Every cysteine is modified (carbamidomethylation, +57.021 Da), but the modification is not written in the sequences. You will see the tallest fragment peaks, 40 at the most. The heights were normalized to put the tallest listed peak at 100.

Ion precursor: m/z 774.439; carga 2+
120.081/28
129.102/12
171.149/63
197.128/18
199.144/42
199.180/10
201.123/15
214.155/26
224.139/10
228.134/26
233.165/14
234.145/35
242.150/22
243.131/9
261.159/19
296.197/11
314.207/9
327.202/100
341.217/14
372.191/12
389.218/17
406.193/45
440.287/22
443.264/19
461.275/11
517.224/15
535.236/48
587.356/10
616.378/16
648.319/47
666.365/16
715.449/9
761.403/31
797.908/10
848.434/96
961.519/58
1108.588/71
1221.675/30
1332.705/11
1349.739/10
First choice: VVQLFISLLEGDSK
ID confidence: 99%
Modifications: none
Calculated monoisotopic mass: 1546.8607 Da
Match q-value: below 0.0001
Residues the ladder does not order: G11-D12, S13-K14
Peak identities: 120.081 (imm. F); 129.102 (y1-H2O+); 171.149 (a2+); 199.144 (b2+); 201.123 (IS internal); 214.155 (QL-CO internal); 228.134 (VQ internal); 233.165 (LF-CO internal); 234.145 (y2+); 242.150 (QL internal); 261.159 (LF internal); 296.197 (ISL-H2O internal); 314.207 (ISL internal); 327.202 (b3+); 341.217 (VQL internal); 389.218 (QLF internal); 406.193 (y4+); 440.287 (b4+); 461.275 (LFIS internal); 517.224 (y5-H2O+); 535.236 (y5+); 587.356 (b5+); 648.319 (y6+); 666.365 (y12-H2O++); 761.403 (y7+); 848.434 (y8+); 961.519 (y9+); 1108.588 (y10+); 1221.675 (y11+); 1332.705 (y12-NH3+); 1349.739 (y12+)

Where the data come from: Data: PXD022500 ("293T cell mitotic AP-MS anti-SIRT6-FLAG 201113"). Species sampled: Homo sapiens. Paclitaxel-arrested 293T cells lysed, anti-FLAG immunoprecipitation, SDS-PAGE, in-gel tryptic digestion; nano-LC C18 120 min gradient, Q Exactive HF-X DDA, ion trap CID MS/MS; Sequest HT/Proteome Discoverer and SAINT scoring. Conditions of this sample: strain: HEK293T; material: cells; treatment: paclitaxel (mitotic arrest); time: mitosis; medium: DMEM with 10% fetal bovine serum; extract: anti-FLAG immunoprecipitation, in-gel digest. Digestion protease: trypsin. For these spectra the fragmentation method was HCD.